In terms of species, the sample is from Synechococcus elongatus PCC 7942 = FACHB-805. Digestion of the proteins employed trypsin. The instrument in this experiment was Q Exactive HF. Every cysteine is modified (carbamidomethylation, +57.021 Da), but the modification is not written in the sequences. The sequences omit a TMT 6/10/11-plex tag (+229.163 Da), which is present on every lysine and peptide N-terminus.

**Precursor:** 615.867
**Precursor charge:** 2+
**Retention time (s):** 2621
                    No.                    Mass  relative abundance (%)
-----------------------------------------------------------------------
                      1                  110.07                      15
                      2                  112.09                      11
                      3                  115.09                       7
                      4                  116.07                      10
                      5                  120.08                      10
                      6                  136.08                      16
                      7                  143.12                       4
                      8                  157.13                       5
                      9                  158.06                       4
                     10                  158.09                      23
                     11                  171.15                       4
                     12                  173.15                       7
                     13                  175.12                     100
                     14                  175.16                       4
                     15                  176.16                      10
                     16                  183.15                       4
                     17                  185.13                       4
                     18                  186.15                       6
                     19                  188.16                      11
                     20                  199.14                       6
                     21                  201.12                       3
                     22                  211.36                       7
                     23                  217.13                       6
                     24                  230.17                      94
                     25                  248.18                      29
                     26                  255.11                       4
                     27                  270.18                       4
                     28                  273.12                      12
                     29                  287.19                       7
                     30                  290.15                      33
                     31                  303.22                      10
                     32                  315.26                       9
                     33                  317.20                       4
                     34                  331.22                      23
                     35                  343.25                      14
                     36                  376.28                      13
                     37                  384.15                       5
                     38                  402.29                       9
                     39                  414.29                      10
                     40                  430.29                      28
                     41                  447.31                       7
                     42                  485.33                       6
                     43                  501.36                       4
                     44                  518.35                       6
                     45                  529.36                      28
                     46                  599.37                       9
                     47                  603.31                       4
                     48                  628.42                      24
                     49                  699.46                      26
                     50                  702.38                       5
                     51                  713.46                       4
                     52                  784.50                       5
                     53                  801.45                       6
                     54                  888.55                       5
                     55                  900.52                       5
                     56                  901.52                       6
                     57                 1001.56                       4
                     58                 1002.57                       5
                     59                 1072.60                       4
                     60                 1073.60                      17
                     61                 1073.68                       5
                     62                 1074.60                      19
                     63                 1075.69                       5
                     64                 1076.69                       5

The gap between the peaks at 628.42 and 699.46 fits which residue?
They sit 71.04 apart, and that matches alanine (A) (residue mass 71.04).

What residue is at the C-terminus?
R, that is, arginine.

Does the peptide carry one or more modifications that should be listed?
No modification to report.

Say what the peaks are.
* 175.12 = y(1) +R
* 290.15 = y(2) +D
* 603.31 = y(5) +AIE
* 702.38 = y(6) +V
* 801.45 = y(7) +V
* 900.52 = y(8) +V
* 331.22 = b(1) +T
* 430.29 = b(2) +V
* 529.36 = b(3) +V
* 628.42 = b(4) +V
* 699.46 = b(5) +A
* 158.09 = y(1)-NH3
* 273.12 = y(2)-NH3
* 303.22 = a(1)
* 402.29 = a(2)
* 501.36 = a(3)
* 157.13 = internal-AI-CO
* 171.15 = internal-VV-CO
* 185.13 = internal-AI
* 199.14 = internal-VV
* 270.18 = internal-VVA
* 112.09 = Imm-R-NH3
* 230.17 = cleaved tag

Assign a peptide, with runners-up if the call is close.
TVVVAIEDR (confidence 0.99)

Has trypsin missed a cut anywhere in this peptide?
Count: 0.

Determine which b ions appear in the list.
b1, b2, b3, b4 and b5.

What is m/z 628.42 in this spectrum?
That's b(4) at m/z 628.42, in other words the first 4 residues (TVVV), charge 1+.

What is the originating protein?
Small ribosomal subunit protein uS17 (rpsQ, Q31L16), residues 18 to 26.